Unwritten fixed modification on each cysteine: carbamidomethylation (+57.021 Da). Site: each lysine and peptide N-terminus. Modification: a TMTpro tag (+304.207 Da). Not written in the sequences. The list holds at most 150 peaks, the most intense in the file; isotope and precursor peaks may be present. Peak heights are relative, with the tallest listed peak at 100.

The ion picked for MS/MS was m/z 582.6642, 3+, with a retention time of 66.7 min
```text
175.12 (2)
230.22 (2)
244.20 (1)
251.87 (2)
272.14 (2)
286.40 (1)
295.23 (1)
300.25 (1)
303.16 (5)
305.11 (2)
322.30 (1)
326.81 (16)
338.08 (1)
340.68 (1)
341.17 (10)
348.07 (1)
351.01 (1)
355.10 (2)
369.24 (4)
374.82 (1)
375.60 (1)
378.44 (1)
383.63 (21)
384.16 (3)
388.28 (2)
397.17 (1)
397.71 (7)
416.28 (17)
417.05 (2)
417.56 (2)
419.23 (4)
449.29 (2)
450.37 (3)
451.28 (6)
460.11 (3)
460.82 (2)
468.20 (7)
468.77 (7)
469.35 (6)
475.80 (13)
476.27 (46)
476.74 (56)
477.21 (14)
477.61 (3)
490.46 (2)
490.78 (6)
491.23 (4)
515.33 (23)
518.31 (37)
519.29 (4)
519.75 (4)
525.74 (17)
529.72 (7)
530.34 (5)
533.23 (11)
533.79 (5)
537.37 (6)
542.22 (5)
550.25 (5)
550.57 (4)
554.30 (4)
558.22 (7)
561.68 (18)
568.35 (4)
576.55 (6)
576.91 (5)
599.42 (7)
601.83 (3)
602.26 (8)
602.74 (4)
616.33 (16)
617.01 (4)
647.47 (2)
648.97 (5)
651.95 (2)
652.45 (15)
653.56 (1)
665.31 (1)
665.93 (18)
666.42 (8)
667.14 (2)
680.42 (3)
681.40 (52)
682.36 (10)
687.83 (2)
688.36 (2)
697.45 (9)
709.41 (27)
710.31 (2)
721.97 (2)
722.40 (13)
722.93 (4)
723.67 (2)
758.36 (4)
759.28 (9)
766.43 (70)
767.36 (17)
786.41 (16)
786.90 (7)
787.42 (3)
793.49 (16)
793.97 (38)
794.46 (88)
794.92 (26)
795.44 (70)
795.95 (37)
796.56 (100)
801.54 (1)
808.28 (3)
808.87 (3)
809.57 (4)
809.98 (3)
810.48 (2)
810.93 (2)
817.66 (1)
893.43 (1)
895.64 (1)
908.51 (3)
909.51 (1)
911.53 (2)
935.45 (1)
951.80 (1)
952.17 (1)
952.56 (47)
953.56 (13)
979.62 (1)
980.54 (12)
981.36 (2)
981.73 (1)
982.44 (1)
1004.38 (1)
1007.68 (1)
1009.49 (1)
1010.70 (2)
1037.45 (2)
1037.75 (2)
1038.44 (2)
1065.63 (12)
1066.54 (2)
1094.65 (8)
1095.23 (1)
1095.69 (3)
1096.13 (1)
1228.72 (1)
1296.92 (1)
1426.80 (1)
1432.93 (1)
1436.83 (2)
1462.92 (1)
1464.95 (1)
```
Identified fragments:
y1+ +R: 175.12
y2+ +Q: 303.16
y3+ +I: 416.28
y4+ +V: 515.33
y5+ +H: 652.45
y5++: 326.81
y6+ +G: 709.41
y7+ +G: 766.43
y7++: 383.63
y8+ +W: 952.56
y8++: 476.74
y9+ +L: 1065.63
y9++: 533.23
b1+ +N: 419.23
b2+ +V: 518.31
b3+ +Y: 681.40
b3++: 341.17
b4+ +L: 794.46
b5+ +W: 980.54
b7+ +GG: 1094.65
b8++ +H: 616.33
b9++ +V: 665.93
b10++ +I: 722.40
b11++ +Q: 786.41
y5+ M+1: 653.56
b3+ M+1: 682.36
y6+ M+1: 710.31
y7+ M+1: 767.36
y8+ M+1: 953.56
b5+ M+1: 981.36
y9+ M+1: 1066.54
Interpretation: NVYLWGGHVIQR
Assignment confidence: 0.99
Not ruled out: n/a
Mods: only the fixed ones
From protein: DUF7927 domain-containing protein (KY5_3674, A0A291QAP0)
Protein positions: 258-269
Species: Streptomyces formicae
Measured neutral mass: 1744.971 Da

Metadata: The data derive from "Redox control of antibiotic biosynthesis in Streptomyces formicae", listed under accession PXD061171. Sample organism: Streptomyces formicae. Recorded for this sample: material: whole-cell biomass; medium: SFM agar; time: 5 days growth. Digested with trypsin. Instrument used: Orbitrap Eclipse. Fragmentation used: CID. Expect fragment mass errors of up to 0.5 m/z.